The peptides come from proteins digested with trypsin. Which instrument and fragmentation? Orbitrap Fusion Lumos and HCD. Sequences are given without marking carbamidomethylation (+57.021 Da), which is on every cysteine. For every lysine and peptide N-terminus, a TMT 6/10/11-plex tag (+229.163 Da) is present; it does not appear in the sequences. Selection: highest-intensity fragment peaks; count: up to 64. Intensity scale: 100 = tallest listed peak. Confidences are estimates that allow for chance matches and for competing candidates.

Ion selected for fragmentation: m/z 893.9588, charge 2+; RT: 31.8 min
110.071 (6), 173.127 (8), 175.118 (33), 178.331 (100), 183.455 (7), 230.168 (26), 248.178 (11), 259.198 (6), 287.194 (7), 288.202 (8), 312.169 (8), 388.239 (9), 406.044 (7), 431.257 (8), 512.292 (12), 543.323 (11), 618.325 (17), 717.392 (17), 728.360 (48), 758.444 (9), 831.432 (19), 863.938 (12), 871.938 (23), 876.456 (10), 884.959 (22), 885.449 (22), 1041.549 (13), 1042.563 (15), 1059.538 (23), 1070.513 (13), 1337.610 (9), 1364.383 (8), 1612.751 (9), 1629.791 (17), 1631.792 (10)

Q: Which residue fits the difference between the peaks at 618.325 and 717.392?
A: A residue mass of 99.068, that of valine (V), matches the observed gap of 99.067.

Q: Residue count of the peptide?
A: Number of residues: 14.

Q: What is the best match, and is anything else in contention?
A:
1) GTTEVNIDSETVHR	99%

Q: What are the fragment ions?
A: y1 = 175.118; y4 = 512.292; y6 = 728.360; y9 = 1070.513; b1 = 287.194; b2 = 388.239; b4 = 618.325; b5 = 717.392; b6 = 831.432; b8 = 1059.538; b8-H2O = 1041.549; a1 = 259.198; p-H2O++ = 884.959; p-NH3++ = 885.449; immonium H = 110.071; intact tag = 230.168

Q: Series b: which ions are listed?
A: b1, b2, b4, b5, b6 and b8.

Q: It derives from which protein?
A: Biorientation of chromosomes in cell division protein 1-like 1 (BOD1L1, Q8NFC6), residues 1227 to 1240.